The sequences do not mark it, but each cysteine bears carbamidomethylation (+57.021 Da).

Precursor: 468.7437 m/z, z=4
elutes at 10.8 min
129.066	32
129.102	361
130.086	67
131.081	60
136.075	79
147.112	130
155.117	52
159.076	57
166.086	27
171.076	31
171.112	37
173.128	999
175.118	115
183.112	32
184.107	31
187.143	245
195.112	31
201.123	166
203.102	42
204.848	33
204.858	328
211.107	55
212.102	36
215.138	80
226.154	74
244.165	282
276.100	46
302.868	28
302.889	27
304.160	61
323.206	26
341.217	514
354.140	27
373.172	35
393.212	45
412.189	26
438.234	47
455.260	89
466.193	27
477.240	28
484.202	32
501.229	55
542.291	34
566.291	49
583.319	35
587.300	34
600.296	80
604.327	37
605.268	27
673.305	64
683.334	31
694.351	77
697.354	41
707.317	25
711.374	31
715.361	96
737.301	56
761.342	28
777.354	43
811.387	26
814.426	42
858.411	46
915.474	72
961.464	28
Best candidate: TVTIKEDQVM(+15.99)QQNPPK
Confidence in the match: confident, 99%
Modified residues: oxidation on M10
Chemical formula: C79H134N22O28S
Mass error: -0.1 ppm
Explained intensity: 66%
Protein match: Myosin-6 (Myh6, Q02566)
Protein positions: 68-83
Neutral mass: 1870.946 Da
Peak labels: a2 173.128, y3 341.217, y1-H2O 129.102, y2 244.165, int. TI-CO 187.143, b2 201.123, y1 147.112, y4 455.260, int. TI 215.138, y6-NH3 694.351, y2-H2O 226.154, b8 915.474, y1-NH3 130.086, int. KEDQ 501.229, y5-NH3 566.291, y4-NH3 438.234, y7 858.411, int. M(+15.99)Q 276.100, y3²⁺ 171.112, int. NP 212.102, int. KED 373.172, y5 583.319, b2-H2O 183.112, int. PP 195.112, int. NP-CO 184.107, y6 711.374, y3-H2O 323.206

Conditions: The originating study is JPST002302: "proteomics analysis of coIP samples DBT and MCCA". The specimen is from Mus musculus. The sample: treatment: anti-MCCA antibody pull-down. The proteins had been digested by trypsin. These are HCD spectra acquired on Q Exactive.